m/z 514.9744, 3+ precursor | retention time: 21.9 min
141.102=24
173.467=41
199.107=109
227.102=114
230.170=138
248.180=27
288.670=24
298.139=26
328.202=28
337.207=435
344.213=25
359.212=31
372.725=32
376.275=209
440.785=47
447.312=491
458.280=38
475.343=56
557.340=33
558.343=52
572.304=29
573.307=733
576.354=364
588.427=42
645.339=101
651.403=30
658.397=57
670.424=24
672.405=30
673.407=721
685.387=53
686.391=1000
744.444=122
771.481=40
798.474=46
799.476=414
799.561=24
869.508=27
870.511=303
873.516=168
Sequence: (+229.16)-EVDIIAPEAK(+229.16) (near certain, 99%)
Theoretical neutral mass: 1541.9071 Da; Precursor mass error: -3.7 ppm; Explained intensity: 87%; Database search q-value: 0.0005; Protein match: Glutaredoxin-like protein (CTHT_0060080, G0SEX9); Position in protein: 45-54; Taxon: Chaetomium thermophilum; Neutral mass: 1541.901 Da
Fragment assignments:
686.391	b4
573.307	b3
673.407	y4
447.312	y2
337.207	y4++
799.476	b5
576.354	y3
870.511	b6
376.275	y1
230.170	tag ion
744.444	y5
227.102	internal PE
199.107	internal PE-CO
658.397	a4
558.343	y3-H2O
771.481	a5
458.280	b2
372.725	y5++
359.212	b1
328.202	y4-H2O++
298.139	internal APE

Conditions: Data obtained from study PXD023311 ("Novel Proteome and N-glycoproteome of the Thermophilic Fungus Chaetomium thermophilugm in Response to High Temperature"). The sample was prepared from Thermochaetoides thermophila. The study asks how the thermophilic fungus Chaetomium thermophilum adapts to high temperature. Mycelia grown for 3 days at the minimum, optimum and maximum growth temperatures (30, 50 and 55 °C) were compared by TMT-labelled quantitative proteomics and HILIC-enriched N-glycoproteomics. Sample details: strain: CGMCC 3.17990; material: mycelium; medium: CCM medium; time: 3 days growth; temperature: 30, 50 and 55 °C mixed in one TMT set; fraction: 8. Proteins were subjected to digestion with trypsin. How were the spectra acquired? On Q Exactive Plus, using HCD.